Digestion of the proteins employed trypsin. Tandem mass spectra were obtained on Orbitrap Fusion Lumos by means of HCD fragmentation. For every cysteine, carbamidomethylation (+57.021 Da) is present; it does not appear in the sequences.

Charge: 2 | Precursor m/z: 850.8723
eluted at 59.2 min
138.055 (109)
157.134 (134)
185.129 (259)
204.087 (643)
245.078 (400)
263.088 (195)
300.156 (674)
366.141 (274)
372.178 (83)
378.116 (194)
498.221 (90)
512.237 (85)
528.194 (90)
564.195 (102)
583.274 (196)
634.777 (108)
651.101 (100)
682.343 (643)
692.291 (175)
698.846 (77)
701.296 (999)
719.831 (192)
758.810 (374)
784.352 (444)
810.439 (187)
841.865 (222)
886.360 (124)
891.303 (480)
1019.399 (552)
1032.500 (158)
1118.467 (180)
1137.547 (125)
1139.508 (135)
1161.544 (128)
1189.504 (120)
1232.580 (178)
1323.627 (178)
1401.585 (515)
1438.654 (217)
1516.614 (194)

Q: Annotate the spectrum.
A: 263.088 y2, 378.116 y3, 564.195 y4, 891.303 y7, 1019.399 y8, 1118.467 y9, 1189.504 y10, 1401.585 y12, 701.296 y12++, 1516.614 y13, 758.810 y13++, 185.129 b2, 300.156 b3, 512.237 b5, 583.274 b6, 682.343 b7, 810.439 b8, 1137.547 b11, 1323.627 b12, 1438.654 b13, 719.831 b13++, 784.352 b14++, 245.078 y2-H2O, 692.291 y12-H2O++, 157.134 a2, 841.865 prec-H2O++

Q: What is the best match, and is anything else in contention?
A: IADPDAVKPDDWDED (0.99)

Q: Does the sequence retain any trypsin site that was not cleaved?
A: The peptide contains none.